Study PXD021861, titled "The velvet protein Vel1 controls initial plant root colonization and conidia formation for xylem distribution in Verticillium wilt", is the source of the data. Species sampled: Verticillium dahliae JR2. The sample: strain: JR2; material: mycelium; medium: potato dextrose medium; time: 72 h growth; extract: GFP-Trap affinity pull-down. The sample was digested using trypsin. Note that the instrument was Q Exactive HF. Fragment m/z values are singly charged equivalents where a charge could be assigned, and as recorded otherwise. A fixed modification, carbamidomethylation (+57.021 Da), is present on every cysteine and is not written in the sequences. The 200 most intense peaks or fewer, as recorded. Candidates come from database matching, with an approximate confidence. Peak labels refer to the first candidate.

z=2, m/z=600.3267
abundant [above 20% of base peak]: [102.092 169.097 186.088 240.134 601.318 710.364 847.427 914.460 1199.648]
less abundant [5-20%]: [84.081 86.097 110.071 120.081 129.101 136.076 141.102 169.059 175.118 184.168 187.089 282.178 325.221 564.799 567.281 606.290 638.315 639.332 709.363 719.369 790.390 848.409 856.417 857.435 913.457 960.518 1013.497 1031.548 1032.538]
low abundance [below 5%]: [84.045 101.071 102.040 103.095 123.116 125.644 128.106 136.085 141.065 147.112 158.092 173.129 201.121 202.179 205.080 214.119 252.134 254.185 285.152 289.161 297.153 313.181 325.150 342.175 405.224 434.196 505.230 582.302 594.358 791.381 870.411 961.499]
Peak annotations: Imm-E-H2O at 84.045, Imm-L/I at 86.097, a2 at 141.102, y1-NH3 at 158.092, b2 at 169.097, y1 at 175.118, b3 at 240.134, y2 at 289.161, y4 at 505.230, y11(2+) at 564.799, b7 at 594.358, y5 at 606.290, y6 at 719.369, y8 at 847.427, y9 at 960.518, y10 at 1031.548
Shortlist: {"APALGALTSENR": "90%"}
Calculated monoisotopic mass: 1198.6306 Da
Precursor error: +6.9 ppm
Intensity explained: 29%
Bond coverage: 9 of 11
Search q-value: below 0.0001
Precursor neutral mass: 1198.639 Da
Order not fixed by the main ion series: G5-A6, S9-E10